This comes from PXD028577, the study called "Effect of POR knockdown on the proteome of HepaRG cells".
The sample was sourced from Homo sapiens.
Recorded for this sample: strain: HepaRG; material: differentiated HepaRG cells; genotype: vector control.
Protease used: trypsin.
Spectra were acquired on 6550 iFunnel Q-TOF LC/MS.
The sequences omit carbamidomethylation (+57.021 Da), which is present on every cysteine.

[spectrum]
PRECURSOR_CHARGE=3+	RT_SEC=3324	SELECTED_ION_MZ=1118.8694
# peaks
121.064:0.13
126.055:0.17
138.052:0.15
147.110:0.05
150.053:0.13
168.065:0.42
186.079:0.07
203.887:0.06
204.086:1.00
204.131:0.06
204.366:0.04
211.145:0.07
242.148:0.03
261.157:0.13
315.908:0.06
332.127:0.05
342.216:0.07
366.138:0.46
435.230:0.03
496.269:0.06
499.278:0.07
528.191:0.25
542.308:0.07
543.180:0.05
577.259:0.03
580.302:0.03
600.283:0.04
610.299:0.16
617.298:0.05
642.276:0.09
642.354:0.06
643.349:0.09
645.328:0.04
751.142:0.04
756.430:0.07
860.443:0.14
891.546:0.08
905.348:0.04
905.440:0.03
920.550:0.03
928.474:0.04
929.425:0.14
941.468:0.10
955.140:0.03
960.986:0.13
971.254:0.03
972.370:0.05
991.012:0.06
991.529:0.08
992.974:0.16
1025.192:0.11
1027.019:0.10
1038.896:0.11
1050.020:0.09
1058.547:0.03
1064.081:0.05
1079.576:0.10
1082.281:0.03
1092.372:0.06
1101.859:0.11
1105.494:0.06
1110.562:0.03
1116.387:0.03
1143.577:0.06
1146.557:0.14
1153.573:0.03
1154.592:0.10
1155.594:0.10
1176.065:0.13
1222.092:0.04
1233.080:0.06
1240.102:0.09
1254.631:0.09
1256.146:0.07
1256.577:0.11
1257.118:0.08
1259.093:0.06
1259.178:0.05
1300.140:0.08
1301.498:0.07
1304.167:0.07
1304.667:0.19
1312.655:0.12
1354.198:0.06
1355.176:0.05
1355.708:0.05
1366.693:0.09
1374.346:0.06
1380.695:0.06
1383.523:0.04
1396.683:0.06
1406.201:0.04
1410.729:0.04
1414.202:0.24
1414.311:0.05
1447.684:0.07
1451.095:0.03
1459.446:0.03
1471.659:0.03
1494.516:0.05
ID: LDSFGPINPTLN(+730.26)TTYSFLTTFFK
Match probability: 0.90
Other candidates: -
Modifications: an N-glycan of composition HexNAc2Hex2 on N12
Molecular formula: C153H228N28O56
Calculated mass: 3353.5854 Da
Backbone bonds with an ion: 10 of 22
Taxon: Homo sapiens
Observed mass: 3353.586 Da
Residues whose order the peaks leave open: D2-P6, I7-P9, T10-L11, Y15-F17, T19-F22
Fragment matches: 138.052 (HexNAc fragment oxonium); 147.110 (y1); 168.065 (HexNAc-2H2O oxonium); 186.079 (HexNAc-H2O oxonium); 204.086 (HexNAc oxonium); 366.138 (HexHexNAc oxonium); 528.191 (Hex2HexNAc oxonium); 617.298 (b6); 643.349 (y5); 756.430 (y6); 941.468 (b9); 1153.573 (y9); 1155.594 (b11); 1254.631 (y10); 1256.146 (y22 2+); 1312.655 (Y0 2+); 1355.708 (y11); 1414.202 (Y1 2+)